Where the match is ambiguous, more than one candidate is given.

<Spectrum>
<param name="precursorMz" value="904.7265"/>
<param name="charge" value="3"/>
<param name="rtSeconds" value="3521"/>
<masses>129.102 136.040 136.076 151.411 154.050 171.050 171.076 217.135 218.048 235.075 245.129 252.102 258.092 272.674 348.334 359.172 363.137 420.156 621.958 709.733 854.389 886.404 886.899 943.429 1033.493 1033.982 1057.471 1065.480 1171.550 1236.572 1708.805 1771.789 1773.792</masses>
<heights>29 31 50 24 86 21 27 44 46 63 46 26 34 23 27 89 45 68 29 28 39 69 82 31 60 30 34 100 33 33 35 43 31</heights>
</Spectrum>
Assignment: SM[Oxidation]QGYPFNPC[Carbamidomethyl]LTEAQYKEM[Oxidation]EEK
Match probability: 90%
Elemental formula: C116H174N28O41S3; Theoretical neutral mass: 2711.1553 Da; Mass error: +0.9 ppm; Bonds covered: 7 of 21; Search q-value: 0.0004; Neutral mass: 2711.158 Da; Order not fixed by the main ion series: S1-M2, P6-F7, P9-E13, A14-K22
Labelled peaks:
y17²⁺ 1065.48
internal PFN 359.17
y14²⁺ 13C 886.90
y14²⁺ 886.40
b4 420.16
b2 235.08
imm Y 136.08
b3 363.14
y14 1771.79
y9 1171.55
y15²⁺ 943.43
y1-H2O 129.10
b2-CH4SO 171.08

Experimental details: Proteolysis: trypsin. Instrument | Q Exactive HF.